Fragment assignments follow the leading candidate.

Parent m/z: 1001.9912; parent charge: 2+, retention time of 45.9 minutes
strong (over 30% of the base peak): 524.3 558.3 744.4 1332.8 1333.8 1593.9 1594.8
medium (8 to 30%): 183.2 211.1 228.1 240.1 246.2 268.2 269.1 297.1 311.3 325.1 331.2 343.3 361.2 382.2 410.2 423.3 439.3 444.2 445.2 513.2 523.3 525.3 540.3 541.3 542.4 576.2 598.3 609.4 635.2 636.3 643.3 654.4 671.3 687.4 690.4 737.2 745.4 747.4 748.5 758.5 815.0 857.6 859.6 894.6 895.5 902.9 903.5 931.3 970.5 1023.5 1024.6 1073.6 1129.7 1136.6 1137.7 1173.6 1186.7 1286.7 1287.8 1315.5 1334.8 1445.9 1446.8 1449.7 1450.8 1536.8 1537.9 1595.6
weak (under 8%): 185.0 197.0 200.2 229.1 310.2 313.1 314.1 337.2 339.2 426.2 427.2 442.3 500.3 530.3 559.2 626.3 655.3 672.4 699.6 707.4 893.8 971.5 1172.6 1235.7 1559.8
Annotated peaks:
| m/z | ion |
|---|---|
| 246.2 | y2 |
| 361.2 | y3 |
| 524.3 | y4 |
| 687.4 | y5 |
| 744.4 | y6 |
| 857.6 | y7 |
| 970.5 | y8 |
| 1172.6 | y10 |
| 1286.7 | y11 |
| 1449.7 | y12 |
| 1536.8 | y13 |
| 1593.9 | y14 |
| 931.3 | y17^2 |
| 200.2 | b3 |
| 297.1 | b4 |
| 410.2 | b5 |
| 343.3 | y3-18 |
| 382.2 | a5 |
| 439.3 | a6 |
| 525.3 | y4 M+1 |
| 745.4 | y6 M+1 |
| 971.5 | y8 M+1 |
| 1287.8 | y11 M+1 |
| 1450.8 | y12 M+1 |
| 1594.8 | y14 M+1 |
Leading candidate: AAGPIGSYNSDLIGYYDVK
Confidence: firm, 99%
Elemental formula: C91H135N21O30
Mass error: -0.3 ppm
Matched intensity: 30%
Backbone bonds with an ion: 15 of 18
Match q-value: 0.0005
Source protein: Probable pectate lyase C (Ccel_2243, B8I4T1)
Protein positions: 294-312
Termini: one end was not made by the enzyme
Residues whose order the peaks leave open: S10-D11, V18-K19

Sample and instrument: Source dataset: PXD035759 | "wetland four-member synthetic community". Recorded for this sample: organism: Ruminiclostridium cellulolyticum + Desulfovibrio vulgaris + Methanospirillum hungatei + Methanosaeta concilii; strain: H10 + Hildenborough + JF-1 + GP6; material: cells (quad-culture cell pellet); medium: modified VM medium with 10 g/L cellulose. Protein digestion was performed with trypsin. Fragmentation: HCD; instrument: LTQ Orbitrap Elite. Fragment m/z values are accurate only to about 0.5.